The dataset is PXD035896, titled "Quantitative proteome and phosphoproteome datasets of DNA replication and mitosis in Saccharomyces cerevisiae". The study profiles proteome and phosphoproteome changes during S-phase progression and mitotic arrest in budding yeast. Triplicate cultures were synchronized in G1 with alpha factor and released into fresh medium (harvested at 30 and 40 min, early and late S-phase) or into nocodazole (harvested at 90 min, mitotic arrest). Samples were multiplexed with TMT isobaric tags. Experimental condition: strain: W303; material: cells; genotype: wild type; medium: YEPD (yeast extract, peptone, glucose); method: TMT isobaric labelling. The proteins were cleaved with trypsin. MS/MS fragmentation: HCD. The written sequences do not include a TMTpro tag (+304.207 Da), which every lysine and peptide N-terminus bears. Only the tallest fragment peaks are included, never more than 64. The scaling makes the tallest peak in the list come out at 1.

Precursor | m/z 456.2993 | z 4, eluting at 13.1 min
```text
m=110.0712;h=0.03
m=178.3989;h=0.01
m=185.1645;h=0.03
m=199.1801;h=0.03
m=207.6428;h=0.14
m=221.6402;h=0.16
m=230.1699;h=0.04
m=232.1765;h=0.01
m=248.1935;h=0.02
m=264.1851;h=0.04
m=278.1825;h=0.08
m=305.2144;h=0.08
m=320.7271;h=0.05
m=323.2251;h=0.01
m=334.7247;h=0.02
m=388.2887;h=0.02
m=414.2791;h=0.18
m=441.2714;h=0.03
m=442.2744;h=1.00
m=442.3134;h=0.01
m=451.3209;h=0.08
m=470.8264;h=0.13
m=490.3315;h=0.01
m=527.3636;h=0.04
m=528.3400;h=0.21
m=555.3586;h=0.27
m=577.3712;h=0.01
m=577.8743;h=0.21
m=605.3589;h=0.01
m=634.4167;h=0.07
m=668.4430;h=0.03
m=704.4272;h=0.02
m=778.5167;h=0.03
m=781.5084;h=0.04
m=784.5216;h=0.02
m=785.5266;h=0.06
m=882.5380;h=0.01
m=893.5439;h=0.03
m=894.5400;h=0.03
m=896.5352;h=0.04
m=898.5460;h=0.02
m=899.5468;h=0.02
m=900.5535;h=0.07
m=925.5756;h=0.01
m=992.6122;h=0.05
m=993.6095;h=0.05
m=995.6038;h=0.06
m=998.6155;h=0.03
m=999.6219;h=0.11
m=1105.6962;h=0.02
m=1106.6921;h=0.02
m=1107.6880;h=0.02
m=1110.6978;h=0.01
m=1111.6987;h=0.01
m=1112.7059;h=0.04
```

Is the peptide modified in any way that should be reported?
No, none to report.

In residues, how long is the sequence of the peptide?
8 residues long.

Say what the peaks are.
110.0712 immonium H
221.6402 b1++
278.1825 b2++
305.2144 cleaved tag
334.7247 b3++
414.2791 a1
441.2714 internal-IIVD
442.2744 b1
442.3134 y2++
451.3209 y1
470.8264 y3++
490.3315 internal-GK
527.3636 a2
528.3400 y4++
555.3586 b2
577.8743 y5++
605.3589 internal-DGK
634.4167 y6++
668.4430 b3
704.4272 internal-VDGK
882.5380 b5

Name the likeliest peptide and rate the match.
* HIIVDGKK - 0.99

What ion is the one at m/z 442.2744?
mz=442.2744; ion=b1; description=the first residue (H), charge 1+

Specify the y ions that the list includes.
y1, y2, y3, y4, y5 and y6.

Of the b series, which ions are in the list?
b1, b2, b3 and b5.

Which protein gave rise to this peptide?
Glyceraldehyde-3-phosphate dehydrogenase 3 (TDH3, P00359), residues 64 to 71.